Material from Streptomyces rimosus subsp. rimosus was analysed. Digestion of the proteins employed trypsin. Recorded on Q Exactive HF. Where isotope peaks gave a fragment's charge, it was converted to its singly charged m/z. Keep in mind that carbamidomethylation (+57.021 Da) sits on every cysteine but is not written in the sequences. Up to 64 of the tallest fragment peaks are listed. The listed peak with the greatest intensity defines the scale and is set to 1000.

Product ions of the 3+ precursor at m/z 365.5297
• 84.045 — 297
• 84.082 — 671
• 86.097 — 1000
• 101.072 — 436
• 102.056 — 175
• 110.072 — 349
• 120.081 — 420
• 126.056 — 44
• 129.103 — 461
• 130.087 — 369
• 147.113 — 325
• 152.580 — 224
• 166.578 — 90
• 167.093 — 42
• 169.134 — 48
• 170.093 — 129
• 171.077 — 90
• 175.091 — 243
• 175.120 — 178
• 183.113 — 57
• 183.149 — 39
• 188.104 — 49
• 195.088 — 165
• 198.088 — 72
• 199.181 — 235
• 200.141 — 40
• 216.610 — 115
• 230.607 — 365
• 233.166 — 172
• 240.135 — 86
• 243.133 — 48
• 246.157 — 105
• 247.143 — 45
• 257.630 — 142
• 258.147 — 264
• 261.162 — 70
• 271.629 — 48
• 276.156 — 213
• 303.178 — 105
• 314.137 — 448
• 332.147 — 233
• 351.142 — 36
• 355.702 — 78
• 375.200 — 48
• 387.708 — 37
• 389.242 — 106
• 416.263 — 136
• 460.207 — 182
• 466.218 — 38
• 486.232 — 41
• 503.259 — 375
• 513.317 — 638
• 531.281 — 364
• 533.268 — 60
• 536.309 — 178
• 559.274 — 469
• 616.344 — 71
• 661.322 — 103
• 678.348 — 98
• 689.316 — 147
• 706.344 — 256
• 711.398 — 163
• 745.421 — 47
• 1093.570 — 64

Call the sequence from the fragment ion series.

Neutral precursor mass: 1093.567 Da, from m/z 365.5297 at charge 3+.

For the y series, read from the C-terminus and start from water plus a proton (19.018):
y1 147.113: +128.095 = K
y2 276.156: +129.043 = E
y3 389.242: +113.086 = L/I
y4 536.309: +147.067 = F
What remains between the final y ion and the whole peptide (MH+)? 558.27 = an open gap

Take a proton (1.007) as the start and read the b series from the N-terminus:
b2 195.088: +194.081 = a gap that fits G + H (order open)
b3 332.147: +137.059 = H
b4 460.207: +128.060 = Q
b5 559.274: +99.067 = V
b6 706.344: +147.070 = F
Beyond the last b ion, up to the whole peptide (MH+, less water): 370.22 = an open gap

Putting the steps together: <194.081>HQVFLEK. This is not a full sequence. Any L could be I.

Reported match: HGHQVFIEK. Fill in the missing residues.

HG weighs 194.080, for the gap of 194.081.
Calculated mass 1093.567 Da; observed 1093.567 Da.

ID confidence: 99%
Matched peaks: E-H2O immonium at 84.05, K-NH3 immonium at 84.08, L/I immonium at 86.10, Q immonium at 101.07, E immonium at 102.06, H immonium at 110.07, F immonium at 120.08, y1-H2O at 129.10, y1-NH3 at 130.09, y1 at 147.11, b3^2 at 166.58, a2 at 167.09, b2 at 195.09, b4^2 at 230.61, int(FI-CO) at 233.17, int(IE) at 243.13, int(VF) at 247.14, y2-H2O at 258.15, int(FI) at 261.16, b5-NH3^2 at 271.63, y2 at 276.16, b3-H2O at 314.14, b3 at 332.15, y3 at 389.24, b4 at 460.21, a5 at 531.28, y4 at 536.31, b5 at 559.27, a6 at 678.35, b6-NH3 at 689.32, b6 at 706.34, y6-H2O at 745.42